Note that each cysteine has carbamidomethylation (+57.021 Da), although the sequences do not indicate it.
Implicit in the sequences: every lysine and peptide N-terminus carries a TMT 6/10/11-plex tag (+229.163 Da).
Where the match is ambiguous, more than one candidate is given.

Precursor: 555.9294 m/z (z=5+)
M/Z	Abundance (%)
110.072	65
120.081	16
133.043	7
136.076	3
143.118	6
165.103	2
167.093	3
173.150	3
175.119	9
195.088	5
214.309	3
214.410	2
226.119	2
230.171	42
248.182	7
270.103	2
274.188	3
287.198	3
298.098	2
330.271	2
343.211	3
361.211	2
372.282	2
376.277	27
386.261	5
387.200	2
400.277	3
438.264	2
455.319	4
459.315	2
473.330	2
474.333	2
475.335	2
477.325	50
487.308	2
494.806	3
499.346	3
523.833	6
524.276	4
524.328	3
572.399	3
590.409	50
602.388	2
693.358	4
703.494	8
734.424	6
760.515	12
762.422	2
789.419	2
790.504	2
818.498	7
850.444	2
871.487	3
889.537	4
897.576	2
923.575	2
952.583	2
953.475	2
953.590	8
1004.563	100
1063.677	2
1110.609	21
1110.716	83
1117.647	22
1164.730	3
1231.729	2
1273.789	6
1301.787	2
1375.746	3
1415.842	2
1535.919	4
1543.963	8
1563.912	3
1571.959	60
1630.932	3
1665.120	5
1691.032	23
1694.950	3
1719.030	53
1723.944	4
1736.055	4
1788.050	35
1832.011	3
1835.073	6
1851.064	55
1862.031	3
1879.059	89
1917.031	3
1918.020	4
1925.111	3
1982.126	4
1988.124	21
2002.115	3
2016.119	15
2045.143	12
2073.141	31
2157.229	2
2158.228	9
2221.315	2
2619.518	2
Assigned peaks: 376.277 y1; 477.325 y2; 590.409 y3; 703.494 y4; 760.515 y5; 897.576 y6; 818.498 b3; 889.537 b4; 1004.563 b5; 1117.647 b6; 1571.959 b8; 1719.030 b9; 1879.059 b10; 2016.119 b11; 2073.141 b12; 459.315 y2-H2O; 572.399 y3-H2O; 287.198 y3-NH3++; 1862.031 b10-NH3; 790.504 a3; 1543.963 a8; 1691.032 a9; 1851.064 a10; 1988.124 a11; 2045.143 a12; 167.093 HG-CO internal; 195.088 HG internal; 270.103 CH-CO internal; 298.098 CH internal; 455.319 PK internal; 602.388 PKF internal; 762.422 PKFC internal; 110.072 imm(H); 120.081 imm(F); 133.043 imm(C(cam)); 230.171 tag ion
Shortlist:
  ACKADIPKFCHGILTK, confident, 99%
Chemical formula: C114[13C]16H215N27[15N]4O30S2
Precursor error: -0.2 ppm
Share of listed intensity explained: 70%
Bond coverage: 12 of 15
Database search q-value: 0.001
Taxon: Homo sapiens
Measured neutral mass: 2774.611 Da
Order not fixed by the main ion series: A1-K3, P7-K8

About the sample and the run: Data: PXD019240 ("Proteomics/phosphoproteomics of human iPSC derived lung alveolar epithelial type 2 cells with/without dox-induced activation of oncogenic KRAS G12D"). The sample analysed here came from Homo sapiens. Sample details: strain: iPSC line with NKX2-1 GFP and SFTPC tdTomato reporters; material: iPSC-derived alveolar epithelial type 2 cells; genotype: doxycycline-inducible KRAS G12D in AAVS1; extract: whole proteome; tmt mix: doxycycline vs vehicle. Proteins were proteolysed with trypsin. The measurements were made on Q Exactive HF-X. Charge deconvolution was applied to those fragments whose charge was readable.